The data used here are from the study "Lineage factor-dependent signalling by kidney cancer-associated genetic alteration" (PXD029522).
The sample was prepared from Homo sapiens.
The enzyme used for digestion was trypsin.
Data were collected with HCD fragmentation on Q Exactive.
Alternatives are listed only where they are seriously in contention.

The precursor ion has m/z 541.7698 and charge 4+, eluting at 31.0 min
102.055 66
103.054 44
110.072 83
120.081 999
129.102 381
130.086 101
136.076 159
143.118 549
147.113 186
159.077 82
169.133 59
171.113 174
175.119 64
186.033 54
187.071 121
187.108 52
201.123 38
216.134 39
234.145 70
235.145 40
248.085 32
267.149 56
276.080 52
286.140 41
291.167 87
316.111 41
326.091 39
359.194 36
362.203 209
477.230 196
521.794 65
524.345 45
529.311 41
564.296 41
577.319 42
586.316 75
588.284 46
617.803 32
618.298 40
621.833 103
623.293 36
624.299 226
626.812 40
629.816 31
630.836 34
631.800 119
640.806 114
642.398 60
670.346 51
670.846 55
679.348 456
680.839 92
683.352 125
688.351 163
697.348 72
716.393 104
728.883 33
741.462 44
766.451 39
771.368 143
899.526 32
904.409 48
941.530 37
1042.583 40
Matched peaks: 102.055 -> immonium E, 110.072 -> immonium H, 120.081 -> immonium F, 129.102 -> y1-H2O, 130.086 -> y1-NH3, 147.113 -> y1, 159.077 -> int DA-CO, 187.071 -> int DA, 201.123 -> int SI, 216.134 -> y2-H2O, 234.145 -> y2, 291.167 -> y3, 359.194 -> b3, 362.203 -> y4, 477.230 -> y5, 588.284 -> b10-H2O 2+, 624.299 -> y6, 631.800 -> b11-H2O 2+, 640.806 -> b11 2+, 697.348 -> b12 2+, 771.368 -> y7
Proposed peptides:
1) KTEPEHRPMSSIFFDAGSK: 99%
Molecular formula: C95H146N26O30S
Monoisotopic mass: 2163.0419 Da
Precursor mass error: +3.8 ppm
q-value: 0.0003
Protein match: Endothelial PAS domain-containing protein 1 (EPAS1, Q99814)
Residues: 596-614
Organism: Homo sapiens
Precursor neutral mass: 2163.050 Da